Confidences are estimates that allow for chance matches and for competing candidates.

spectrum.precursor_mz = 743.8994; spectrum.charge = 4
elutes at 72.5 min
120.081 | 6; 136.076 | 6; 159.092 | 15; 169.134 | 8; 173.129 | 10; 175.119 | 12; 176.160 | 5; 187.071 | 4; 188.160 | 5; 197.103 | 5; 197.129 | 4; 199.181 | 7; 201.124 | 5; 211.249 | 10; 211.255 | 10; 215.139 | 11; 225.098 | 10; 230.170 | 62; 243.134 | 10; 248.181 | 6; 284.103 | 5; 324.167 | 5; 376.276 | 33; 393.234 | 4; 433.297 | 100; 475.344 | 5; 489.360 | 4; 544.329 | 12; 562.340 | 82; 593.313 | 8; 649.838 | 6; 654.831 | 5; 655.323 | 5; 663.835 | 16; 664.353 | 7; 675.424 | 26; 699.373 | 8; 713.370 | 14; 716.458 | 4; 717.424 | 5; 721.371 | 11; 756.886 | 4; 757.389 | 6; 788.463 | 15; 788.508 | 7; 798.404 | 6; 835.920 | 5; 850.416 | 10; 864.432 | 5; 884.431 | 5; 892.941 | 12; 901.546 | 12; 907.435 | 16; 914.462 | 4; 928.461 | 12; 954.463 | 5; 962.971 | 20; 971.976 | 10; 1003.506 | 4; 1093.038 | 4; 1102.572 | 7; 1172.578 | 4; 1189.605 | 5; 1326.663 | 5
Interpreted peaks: 376.276 -> y1; 433.297 -> y2; 562.340 -> y3; 675.424 -> y4; 788.508 -> y5; 1003.506 -> b6; 1102.572 -> b7; 1189.605 -> b8; 1326.663 -> b9; 663.835 -> b9^2+; 713.370 -> b10^2+; 756.886 -> b11^2+; 835.920 -> b13^2+; 864.432 -> b14^2+; 892.941 -> b15^2+; 928.461 -> b16^2+; 971.976 -> b17^2+; 1093.038 -> b19^2+; 544.329 -> y3-18; 284.103 -> b2-17; 1172.578 -> b8-17; 654.831 -> b9-18^2+; 655.323 -> b9-17^2+; 798.404 -> b12-18^2+; 884.431 -> b15-17^2+; 962.971 -> b17-18^2+; 173.129 -> int(SL-28); 187.071 -> int(EG); 197.103 -> int(SH-28); 201.124 -> int(SL); 215.139 -> int(LE-28); 225.098 -> int(SH); 243.134 -> int(LE); 324.167 -> int(VSH); 159.092 -> W immonium; 230.170 -> whole tag; 757.389 -> b11^2+ 13C
Peptide candidates: {"WNTEDK[TMT6plex]VSHVSTGGGASLELLEGK[TMT6plex]": 0.99}
Modifications: a TMT 6/10/11-plex tag on K6 and a TMT 6/10/11-plex tag on K24
Precursor error: +1.0 ppm
Bonds covered: 16 of 23
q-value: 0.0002
From protein: Phosphoglycerate kinase 1 (Pgk1, P09411)
Residues: 383-406
Organism: Mus musculus
Measured neutral mass: 2971.568 Da

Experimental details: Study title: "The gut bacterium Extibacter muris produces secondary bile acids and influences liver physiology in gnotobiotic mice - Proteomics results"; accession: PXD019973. Organism(s): Mus musculus. The sample: material: liver. Cleaved with trypsin. Measured on Q Exactive HF.